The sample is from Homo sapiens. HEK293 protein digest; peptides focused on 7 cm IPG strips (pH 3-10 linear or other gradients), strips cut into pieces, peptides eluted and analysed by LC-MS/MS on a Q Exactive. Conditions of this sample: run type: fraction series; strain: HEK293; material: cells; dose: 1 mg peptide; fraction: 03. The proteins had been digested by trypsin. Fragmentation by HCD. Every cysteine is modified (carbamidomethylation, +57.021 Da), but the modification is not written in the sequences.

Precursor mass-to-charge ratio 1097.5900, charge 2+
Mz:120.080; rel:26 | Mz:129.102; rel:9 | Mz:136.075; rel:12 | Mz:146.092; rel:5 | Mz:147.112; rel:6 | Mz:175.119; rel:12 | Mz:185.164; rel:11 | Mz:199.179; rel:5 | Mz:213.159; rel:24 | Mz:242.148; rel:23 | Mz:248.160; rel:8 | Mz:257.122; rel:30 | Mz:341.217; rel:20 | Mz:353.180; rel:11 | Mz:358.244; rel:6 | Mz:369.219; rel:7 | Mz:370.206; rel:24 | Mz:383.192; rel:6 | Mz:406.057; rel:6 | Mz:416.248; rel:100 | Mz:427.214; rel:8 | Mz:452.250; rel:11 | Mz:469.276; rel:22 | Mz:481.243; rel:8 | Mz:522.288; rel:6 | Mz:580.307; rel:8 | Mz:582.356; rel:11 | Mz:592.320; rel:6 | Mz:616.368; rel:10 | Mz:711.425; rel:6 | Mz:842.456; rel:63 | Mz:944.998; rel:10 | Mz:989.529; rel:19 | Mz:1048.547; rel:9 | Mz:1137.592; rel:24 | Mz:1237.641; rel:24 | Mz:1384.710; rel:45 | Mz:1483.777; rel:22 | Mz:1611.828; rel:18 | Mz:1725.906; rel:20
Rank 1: VLQQLQ(deam)VFTFFPESLPATK
Estimated confidence: medium
Other possibilities: VLQQLQVFTFFPESLPATK via the M+1 peak [very low]
Either deamidation, or the instrument picked a heavier isotope.
Source protein: Dynamin-binding protein (DNMBP, Q6XZF7) | Position in protein: 1228-1246 | Precursor neutral mass: 2193.165 Da
Matched peaks (first sequence):
m/z 416.25: y4
m/z 842.46: y8
m/z 1384.71: y12
m/z 257.12: int. QQ
m/z 120.08: imm. F
m/z 213.16: b2
m/z 370.21: int. LQQ
m/z 1237.64: y11
m/z 242.15: int. LQ
m/z 1483.78: y13
m/z 469.28: b4
m/z 1725.91: y15
m/z 341.22: b3
m/z 989.53: y9
m/z 452.25: b4-NH3
m/z 582.36: b5
m/z 185.16: a2
m/z 616.37: y6
m/z 129.10: y1-H2O
m/z 427.21: int. PESL
m/z 248.16: y2
m/z 147.11: y1